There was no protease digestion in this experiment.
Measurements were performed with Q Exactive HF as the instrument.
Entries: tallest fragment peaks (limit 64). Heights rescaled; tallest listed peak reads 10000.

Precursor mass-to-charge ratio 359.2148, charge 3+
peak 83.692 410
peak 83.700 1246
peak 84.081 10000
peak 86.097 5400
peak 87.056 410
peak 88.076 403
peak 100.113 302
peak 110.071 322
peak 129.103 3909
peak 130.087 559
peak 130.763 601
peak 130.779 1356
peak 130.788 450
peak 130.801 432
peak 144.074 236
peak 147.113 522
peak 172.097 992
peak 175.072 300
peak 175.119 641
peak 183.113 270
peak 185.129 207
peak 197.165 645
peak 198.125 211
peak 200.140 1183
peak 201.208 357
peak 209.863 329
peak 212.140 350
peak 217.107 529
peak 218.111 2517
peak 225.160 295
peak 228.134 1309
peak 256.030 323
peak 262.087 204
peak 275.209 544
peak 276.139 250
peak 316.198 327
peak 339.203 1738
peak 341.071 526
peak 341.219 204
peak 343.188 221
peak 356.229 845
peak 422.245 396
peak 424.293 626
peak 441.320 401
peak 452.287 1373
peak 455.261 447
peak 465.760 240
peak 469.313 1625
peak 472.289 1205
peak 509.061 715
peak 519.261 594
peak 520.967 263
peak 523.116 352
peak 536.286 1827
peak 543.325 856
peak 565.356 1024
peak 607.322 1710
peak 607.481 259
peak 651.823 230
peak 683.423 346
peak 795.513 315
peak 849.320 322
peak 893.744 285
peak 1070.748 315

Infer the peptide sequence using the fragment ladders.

Precursor (3+) at m/z 359.2148: neutral mass 1074.623 Da.

With water plus a proton (19.018) as the starting point, the y ladder from the C-terminus reads:
y1 147.113: +128.095 = K
y2 275.209: +128.096 = K
y3 422.245: +147.036 = M(+15.99)
y4 536.286: +114.041 = N
y5 607.322: +71.036 = A
From the last y ion to the intact peptide (MH+): 468.31 = an unresolved gap

b series, N-terminal end first, starting from the mass of a proton (1.007):
b(n) 356.229: +355.222 = an unresolved gap
b(n) 469.313: +113.084 = L/I

Combined: {355.222}LANM(+15.99)KK. These steps give only the mass of each gap. Any L could be I.

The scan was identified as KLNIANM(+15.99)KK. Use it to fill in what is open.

355.222 = KLN (calculated 355.222)
The peptide's calculated mass is 1074.622 Da.

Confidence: 0.99
Labelled peaks: 84.081: K-17 immonium, 86.097: L/I immonium, 87.056: N immonium, 129.103: y1-18, 130.087: y1-17, 147.113: y1, 225.160: b2-17, 275.209: y2, 339.203: b3-17, 341.219: int LNI, 356.229: b3, 422.245: y3, 441.320: a4, 452.287: b4-17, 465.760: y8-17(2+), 469.313: b4, 472.289: y4-64, 519.261: y4-17, 536.286: y4, 543.325: y5-64, 607.322: y5